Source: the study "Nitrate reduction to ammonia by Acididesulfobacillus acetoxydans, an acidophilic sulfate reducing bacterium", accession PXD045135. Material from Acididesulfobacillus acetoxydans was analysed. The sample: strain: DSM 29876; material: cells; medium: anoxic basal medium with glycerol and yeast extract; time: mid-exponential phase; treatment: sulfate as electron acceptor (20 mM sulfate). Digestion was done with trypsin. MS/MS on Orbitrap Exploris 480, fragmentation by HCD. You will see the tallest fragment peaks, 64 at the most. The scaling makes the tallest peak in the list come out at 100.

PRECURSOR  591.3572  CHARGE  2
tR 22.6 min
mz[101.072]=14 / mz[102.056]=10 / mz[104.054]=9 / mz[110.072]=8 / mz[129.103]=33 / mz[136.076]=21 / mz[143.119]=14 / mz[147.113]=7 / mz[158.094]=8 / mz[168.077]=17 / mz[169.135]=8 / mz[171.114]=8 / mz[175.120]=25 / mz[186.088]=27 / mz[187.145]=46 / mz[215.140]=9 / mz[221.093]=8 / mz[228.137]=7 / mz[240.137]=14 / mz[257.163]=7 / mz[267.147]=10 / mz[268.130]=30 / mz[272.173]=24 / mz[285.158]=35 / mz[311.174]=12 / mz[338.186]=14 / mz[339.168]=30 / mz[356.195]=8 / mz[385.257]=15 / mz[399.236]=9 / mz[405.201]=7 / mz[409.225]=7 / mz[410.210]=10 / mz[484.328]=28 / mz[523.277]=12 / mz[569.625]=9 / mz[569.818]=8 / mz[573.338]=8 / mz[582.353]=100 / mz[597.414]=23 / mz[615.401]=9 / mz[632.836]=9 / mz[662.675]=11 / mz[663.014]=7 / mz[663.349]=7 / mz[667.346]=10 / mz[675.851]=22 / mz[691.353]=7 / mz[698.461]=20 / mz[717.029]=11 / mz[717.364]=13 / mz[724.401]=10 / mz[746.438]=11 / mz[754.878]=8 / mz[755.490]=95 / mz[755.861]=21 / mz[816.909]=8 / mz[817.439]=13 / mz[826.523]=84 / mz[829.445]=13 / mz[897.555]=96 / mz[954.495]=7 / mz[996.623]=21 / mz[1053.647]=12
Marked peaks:
| m/z | ion |
|---|---|
| 101.07 | a1 |
| 143.12 | internal-VA-CO |
| 158.09 | a2 |
| 168.08 | b2-H2O |
| 171.11 | internal-VA |
| 175.12 | y1 |
| 186.09 | b2 |
| 187.15 | internal-TI-CO |
| 215.14 | internal-TI |
| 228.14 | internal-GVA |
| 257.16 | a3 |
| 267.15 | b3-H2O |
| 268.13 | b3-NH3 |
| 272.17 | y2 |
| 285.16 | b3 |
| 338.19 | b4-H2O |
| 339.17 | b4-NH3 |
| 356.20 | b4 |
| 385.26 | y3 |
| 409.23 | b5-H2O |
| 410.21 | b5-NH3 |
| 484.33 | y4 |
| 582.35 | prec-H2O++ |
| 597.41 | y5 |
| 698.46 | y6 |
| 755.49 | y7 |
| 826.52 | y8 |
| 897.56 | y9 |
| 996.62 | y10 |
| 1053.65 | y11 |
Interpretation: QGVAAGTIVIPR
P(correct): 99%
Modifications: none
Precursor error: +6.0 ppm
Intensity explained: 69%
Backbone bonds with an ion: 11 of 11
Protein: Phosphomethylpyrimidine synthase (DEACI_0774, A0A8S0WLQ3)
Residues: 32-43
Precursor neutral mass: 1180.700 Da
Order not shown by the fragments: none
Probably mixed in: RIEPLDTEAMAQIRK/3 at m/z 590.99, with y1 147.11, b3 399.24, y5 615.40, b6 724.40, y6 746.44, b8 954.50